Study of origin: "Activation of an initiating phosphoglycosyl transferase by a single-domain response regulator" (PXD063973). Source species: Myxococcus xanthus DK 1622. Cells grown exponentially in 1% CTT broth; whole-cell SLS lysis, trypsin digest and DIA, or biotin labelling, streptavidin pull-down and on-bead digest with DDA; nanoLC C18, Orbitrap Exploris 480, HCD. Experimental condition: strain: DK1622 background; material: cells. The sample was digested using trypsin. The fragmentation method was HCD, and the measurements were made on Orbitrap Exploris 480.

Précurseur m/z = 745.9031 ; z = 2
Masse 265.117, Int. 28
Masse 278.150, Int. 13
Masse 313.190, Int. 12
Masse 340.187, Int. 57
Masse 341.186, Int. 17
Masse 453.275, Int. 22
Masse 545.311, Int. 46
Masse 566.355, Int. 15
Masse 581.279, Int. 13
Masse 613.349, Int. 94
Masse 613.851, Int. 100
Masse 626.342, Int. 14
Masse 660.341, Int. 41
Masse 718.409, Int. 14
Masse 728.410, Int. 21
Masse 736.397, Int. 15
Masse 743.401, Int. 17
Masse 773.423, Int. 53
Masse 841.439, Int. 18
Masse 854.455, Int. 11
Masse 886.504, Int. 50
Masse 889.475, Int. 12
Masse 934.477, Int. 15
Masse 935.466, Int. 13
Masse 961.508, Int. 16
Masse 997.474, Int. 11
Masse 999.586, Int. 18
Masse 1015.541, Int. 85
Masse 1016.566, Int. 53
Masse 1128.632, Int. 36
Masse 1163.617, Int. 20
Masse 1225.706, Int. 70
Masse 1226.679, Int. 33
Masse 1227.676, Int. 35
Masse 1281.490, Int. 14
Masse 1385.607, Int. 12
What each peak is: 718.409 [y7], 773.423 [b6], 886.504 [b7 +I], 999.586 [b8 +L], 1128.632 [b9 +E], 1227.676 [b10 +V]
Match: FLPRMQILEVASS, probability 80%
Observed mass: 1489.792 Da